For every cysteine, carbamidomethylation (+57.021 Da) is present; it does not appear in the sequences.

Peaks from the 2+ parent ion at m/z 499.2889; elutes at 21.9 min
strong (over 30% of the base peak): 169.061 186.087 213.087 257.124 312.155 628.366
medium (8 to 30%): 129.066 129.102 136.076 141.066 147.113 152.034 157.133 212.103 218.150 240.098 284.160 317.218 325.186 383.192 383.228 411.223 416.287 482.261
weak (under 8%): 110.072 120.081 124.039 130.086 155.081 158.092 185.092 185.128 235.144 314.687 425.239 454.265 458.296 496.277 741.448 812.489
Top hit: GQALPDVVAK (very high, 99%)
Mods: none; Molecular formula: C44H76N12O14; Precursor mass error: +2.9 ppm; Intensity explained: 76%; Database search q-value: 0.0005; Protein match: 10-formyltetrahydrofolate dehydrogenase (ALDH1L1, H9H007); Species: Equus caballus; Neutral mass: 996.563 Da; Order not fixed by the main ion series: G1-Q2, P5-D6
Peak identities: 147.113 is y1, 218.150 is y2, 317.218 is y3, 416.287 is y4, 628.366 is y6, 314.687 is y6^2, 741.448 is y7, 812.489 is y8, 186.087 is b2, 257.124 is b3, 129.102 is y1-18, 130.086 is y1-17, 169.061 is b2-17, 240.098 is b3-17, 158.092 is a2, 157.133 is internal-AL-28, 185.092 is internal-PD-28, 185.128 is internal-AL, 213.087 is internal-PD, 312.155 is internal-PDV, 411.223 is internal-PDVV, 425.239 is internal-LPDV, 482.261 is internal-PDVVA

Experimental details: The sample originates from Equus caballus. The digestion used trypsin. Spectrometer: Q Exactive.